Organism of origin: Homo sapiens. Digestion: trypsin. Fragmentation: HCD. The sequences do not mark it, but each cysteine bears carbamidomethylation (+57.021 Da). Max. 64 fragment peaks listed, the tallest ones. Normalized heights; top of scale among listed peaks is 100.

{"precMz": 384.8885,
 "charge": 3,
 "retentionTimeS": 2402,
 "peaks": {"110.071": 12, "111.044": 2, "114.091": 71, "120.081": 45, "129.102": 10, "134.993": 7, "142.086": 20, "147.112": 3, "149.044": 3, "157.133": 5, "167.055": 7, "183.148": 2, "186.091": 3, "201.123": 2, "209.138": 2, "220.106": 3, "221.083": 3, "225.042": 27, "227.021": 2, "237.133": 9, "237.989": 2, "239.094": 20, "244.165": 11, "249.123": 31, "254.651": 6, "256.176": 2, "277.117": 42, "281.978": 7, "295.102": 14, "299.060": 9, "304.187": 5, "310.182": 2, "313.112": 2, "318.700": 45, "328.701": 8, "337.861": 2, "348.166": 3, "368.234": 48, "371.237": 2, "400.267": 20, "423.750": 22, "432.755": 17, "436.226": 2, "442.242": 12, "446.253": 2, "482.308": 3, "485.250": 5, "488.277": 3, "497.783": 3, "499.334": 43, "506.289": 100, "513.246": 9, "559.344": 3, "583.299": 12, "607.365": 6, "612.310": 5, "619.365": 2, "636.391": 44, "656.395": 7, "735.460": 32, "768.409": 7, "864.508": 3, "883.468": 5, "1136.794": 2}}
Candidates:
#1 [Acetyl]-VFEVHVRPK: 99%
Mass error: -1.3 ppm
Intensity explained: 74%
Bonds covered: 8 of 8
Protein: Intercellular adhesion molecule 2 (ICAM2, P13598)
Residues: 26-34
Order taken from the database: none
Interpreted peaks: 506.289: y8++, 114.091: a1, 368.234: y6++, 318.700: y5++, 120.081: Imm-F, 636.391: y5, 499.334: y4, 277.117: FE internal, 735.460: y6, 249.123: FE-CO internal, 423.750: y7-H2O++, 400.267: y3, 142.086: b1, 432.755: y7++, 110.071: Imm-H, 244.165: y2, 129.102: y1-H2O, 513.246: FEVH internal, 237.133: VH internal, 864.508: y7, 482.308: y4-NH3, 147.112: y1, 337.861: y8+++, 619.365: y5-NH3, 256.176: VR internal, 209.138: VH-CO internal